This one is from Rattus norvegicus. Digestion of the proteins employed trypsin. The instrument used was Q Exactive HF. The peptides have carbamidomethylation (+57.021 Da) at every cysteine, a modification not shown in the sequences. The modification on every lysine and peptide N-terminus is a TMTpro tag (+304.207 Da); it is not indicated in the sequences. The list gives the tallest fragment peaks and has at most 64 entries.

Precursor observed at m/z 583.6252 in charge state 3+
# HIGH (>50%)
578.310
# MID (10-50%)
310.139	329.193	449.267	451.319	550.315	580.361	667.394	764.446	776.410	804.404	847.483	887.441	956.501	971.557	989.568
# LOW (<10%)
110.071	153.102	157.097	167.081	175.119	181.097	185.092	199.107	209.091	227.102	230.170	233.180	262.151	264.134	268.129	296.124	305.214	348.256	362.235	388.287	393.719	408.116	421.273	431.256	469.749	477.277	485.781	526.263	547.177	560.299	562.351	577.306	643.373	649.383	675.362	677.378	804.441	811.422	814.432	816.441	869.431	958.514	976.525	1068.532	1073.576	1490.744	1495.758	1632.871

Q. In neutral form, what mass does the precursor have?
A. Computed: 1747.854 Da. Method: (m/z − 1.00728) × 3.

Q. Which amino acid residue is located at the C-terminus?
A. K = lysine.

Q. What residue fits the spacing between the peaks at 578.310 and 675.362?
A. Taking the difference yields 97.052, in agreement with proline (P), residue mass 97.053.

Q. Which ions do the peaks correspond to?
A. 451.319 is y1; 580.361 is y2; 667.394 is y3; 764.446 is y4; 362.235 is b1; 449.267 is b2; 578.310 is b3; 675.362 is b4; 804.404 is b5; 562.351 is y2-H2O; 649.383 is y3-H2O; 847.483 is y5-H3PO4; 976.525 is y6-H3PO4; 1073.576 is y7-H3PO4; 431.256 is b2-H2O; 560.299 is b3-H2O; 887.441 is b6-H3PO4; 421.273 is a2; 550.315 is a3; 776.410 is a5; 157.097 is int(PS-CO); 167.081 is int(PS-H2O); 185.092 is int(PS); 199.107 is int(EP-CO); 209.091 is int(EP-H2O); 227.102 is int(EP); 408.116 is int(PET[+79.9663]); 305.214 is cleaved tag

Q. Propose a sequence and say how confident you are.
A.
1. GSEPET[+79.9663]PSEK (confident)

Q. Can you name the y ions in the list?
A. y1, y2, y3 and y4.

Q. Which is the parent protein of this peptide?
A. SRC kinase signaling inhibitor 1 (Srcin1, Q9QXY2), residues 624 to 633; the same sequence is also encoded elsewhere (other genes: 1).